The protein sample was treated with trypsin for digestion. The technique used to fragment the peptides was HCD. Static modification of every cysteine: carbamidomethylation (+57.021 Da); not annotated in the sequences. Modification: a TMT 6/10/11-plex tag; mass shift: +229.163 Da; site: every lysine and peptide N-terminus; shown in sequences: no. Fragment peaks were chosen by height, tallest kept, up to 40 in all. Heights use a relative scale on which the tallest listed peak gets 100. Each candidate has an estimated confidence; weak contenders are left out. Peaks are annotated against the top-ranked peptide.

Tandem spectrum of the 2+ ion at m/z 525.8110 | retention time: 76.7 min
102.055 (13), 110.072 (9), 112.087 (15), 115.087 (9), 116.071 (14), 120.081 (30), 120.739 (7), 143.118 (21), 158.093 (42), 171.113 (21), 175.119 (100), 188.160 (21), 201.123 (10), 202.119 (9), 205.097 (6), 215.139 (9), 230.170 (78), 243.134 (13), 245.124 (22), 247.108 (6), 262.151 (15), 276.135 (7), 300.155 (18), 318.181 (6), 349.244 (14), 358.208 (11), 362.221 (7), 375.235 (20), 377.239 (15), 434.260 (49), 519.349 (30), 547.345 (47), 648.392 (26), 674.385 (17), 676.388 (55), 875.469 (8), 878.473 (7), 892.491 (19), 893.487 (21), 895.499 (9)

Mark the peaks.
175.119 [y1 +R], 262.151 [y2 +S], 375.235 [y3 +L], 674.385 [y6 +GLE], 377.239 [b1 +F], 434.260 [b2 +G], 547.345 [b3 +L], 676.388 [b4 +E], 158.093 [y1-17], 245.124 [y2-17], 358.208 [y3-17], 349.244 [a1], 519.349 [a3], 648.392 [a4], 143.118 [int. GL-28], 171.113 [int. GL], 201.123 [int. LS], 215.139 [int. LE-28], 243.134 [int. LE], 300.155 [int. GLE], 102.055 [imm E], 112.087 [imm R-17], 120.081 [imm F], 230.170 [whole tag]

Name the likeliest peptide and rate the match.
FGLELSR
Assignment confidence: firm, 98%

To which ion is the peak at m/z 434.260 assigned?
m/z 434.260 is identified as b2, representing the first 2 residues (FG), charge 1+.

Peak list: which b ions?
b1, b2, b3 and b4.